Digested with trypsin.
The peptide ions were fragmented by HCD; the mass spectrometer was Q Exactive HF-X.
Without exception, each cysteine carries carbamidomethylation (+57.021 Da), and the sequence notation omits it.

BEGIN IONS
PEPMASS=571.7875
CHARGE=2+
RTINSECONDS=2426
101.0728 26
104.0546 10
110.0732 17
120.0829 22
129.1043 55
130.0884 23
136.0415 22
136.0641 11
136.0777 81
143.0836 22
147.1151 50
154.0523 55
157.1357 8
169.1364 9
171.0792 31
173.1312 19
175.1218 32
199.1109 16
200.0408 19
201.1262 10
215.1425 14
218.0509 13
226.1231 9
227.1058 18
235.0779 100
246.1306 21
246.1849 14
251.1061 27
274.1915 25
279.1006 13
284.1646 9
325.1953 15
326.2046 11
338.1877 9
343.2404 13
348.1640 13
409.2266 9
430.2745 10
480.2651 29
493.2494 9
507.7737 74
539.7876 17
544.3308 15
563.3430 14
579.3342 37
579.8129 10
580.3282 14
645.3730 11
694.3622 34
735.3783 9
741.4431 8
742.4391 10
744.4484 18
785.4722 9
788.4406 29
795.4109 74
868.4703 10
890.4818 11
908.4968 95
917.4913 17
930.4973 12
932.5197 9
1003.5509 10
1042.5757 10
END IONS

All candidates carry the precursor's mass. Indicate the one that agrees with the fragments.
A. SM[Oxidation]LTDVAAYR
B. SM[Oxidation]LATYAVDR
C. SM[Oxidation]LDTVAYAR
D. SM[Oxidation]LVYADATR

A, namely SM[Oxidation]LTDVAAYR.

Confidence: 0.99
Assignments:
175.1218  y1
338.1877  y2
409.2266  y3
480.2651  y4
579.3342  y5
694.3622  y6
795.4109  y7
908.4968  y8
235.0779  b2
348.1640  b3
890.4818  y8-H2O
171.0792  b2-CH4SO
284.1646  b3-CH4SO
539.7876  p-CH4SO^2
104.0546  immonium M
136.0777  immonium Y